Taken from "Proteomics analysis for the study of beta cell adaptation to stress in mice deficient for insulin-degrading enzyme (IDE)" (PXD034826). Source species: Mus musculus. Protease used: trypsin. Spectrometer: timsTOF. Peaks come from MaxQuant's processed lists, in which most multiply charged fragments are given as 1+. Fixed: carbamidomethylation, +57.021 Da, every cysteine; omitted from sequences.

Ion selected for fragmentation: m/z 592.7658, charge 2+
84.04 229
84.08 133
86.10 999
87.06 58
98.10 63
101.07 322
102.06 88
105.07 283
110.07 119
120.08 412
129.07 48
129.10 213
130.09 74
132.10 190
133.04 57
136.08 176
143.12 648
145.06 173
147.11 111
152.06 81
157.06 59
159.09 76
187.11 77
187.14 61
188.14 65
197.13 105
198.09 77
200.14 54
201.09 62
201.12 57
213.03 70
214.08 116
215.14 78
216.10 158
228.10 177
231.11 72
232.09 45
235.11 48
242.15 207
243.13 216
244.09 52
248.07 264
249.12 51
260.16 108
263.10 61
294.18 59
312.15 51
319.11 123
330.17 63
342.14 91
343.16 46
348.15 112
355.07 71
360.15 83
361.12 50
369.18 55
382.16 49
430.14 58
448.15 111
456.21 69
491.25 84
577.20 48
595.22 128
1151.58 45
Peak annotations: 132.10: y1 | 260.16: y2 | 491.25: y5 | 248.07: b2 | 319.11: b3 | 448.15: b4 | 595.22: b5 | 242.15: y2-H2O | 243.13: y2-NH3 | 330.17: y3-NH3 | 430.14: b4-H2O | 577.20: b5-H2O | 214.08: internal SGS-H2O | 232.09: internal SGS | 348.15: internal AEF | 360.15: internal SGSQ | 361.12: internal CAE | 84.04: E-H2O immonium | 86.10: L/I immonium | 101.07: Q immonium | 102.06: E immonium | 120.08: F immonium | 133.04: C(cam) immonium
Best candidate: SCAEFVSGSQL (prob. 99%)
PTMs: only the fixed ones; Molecular formula: C49H77N13O19S; Error: -0.8 ppm; Share of listed intensity explained: 50%; Backbone bonds with an ion: 7 of 10; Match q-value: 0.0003; Protein: ATP synthase peripheral stalk subunit d, mitochondrial (Atp5pd, Q9DCX2); Protein positions: 100-110; Precursor neutral mass: 1183.517 Da; Termini: one end was not made by the enzyme; Order taken from the database: S1-C2, S7-S9